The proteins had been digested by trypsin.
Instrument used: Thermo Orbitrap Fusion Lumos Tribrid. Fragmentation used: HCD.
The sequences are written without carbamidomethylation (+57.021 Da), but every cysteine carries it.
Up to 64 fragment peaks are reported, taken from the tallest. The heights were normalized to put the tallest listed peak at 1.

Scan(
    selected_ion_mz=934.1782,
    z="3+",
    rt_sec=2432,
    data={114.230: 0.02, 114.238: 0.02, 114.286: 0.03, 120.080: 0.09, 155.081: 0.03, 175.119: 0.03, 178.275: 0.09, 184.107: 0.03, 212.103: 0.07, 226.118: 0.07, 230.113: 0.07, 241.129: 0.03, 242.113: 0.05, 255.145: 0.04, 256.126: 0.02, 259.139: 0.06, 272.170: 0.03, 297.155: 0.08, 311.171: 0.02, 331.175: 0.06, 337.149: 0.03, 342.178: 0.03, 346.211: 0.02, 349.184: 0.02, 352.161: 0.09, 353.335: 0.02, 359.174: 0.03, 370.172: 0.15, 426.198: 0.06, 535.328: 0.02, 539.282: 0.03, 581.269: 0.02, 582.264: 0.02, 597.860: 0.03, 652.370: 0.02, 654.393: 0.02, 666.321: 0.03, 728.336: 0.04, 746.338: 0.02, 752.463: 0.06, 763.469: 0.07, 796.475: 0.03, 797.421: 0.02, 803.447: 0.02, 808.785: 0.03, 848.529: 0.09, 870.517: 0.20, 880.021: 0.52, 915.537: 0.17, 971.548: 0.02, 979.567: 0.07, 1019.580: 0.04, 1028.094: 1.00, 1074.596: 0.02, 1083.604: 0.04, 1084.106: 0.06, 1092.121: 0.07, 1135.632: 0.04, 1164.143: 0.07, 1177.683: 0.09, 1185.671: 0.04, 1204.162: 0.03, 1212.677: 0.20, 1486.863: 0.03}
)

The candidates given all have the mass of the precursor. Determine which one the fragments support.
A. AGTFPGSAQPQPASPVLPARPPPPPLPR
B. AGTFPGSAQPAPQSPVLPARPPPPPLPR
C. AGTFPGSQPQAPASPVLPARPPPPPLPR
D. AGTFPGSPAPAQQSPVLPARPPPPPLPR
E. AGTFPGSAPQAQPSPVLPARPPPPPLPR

Answer: C, AGTFPGSQPQAPASPVLPARPPPPPLPR. Matched b and y ion counts: 12 for A, 11 for B, 16 for C, 11 for D and 11 for E.

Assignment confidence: 99%
Identified fragments: 175.12: y1, 272.17: y2, 870.52: y8, 597.86: y11^2+, 654.39: y12^2+, 752.46: y14^2+, 880.02: y17^2+, 915.54: y18^2+, 979.57: y19^2+, 1028.09: y20^2+, 1092.12: y21^2+, 1135.63: y22^2+, 1164.14: y23^2+, 1212.68: y24^2+, 230.11: b3, 746.34: b8, 255.15: y2-17, 1177.68: y11-17, 1019.58: y20-17^2+, 1083.60: y21-17^2+, 1204.16: y24-17^2+, 212.10: b3-18, 359.17: b4-18, 728.34: b8-18, 155.08: int PG, 226.12: int QP, 242.11: int PGS, 256.13: int PAS, 297.16: int PQA, 370.17: int PGSQ, 120.08: imm F, 1084.11: y21-17^2+ M+1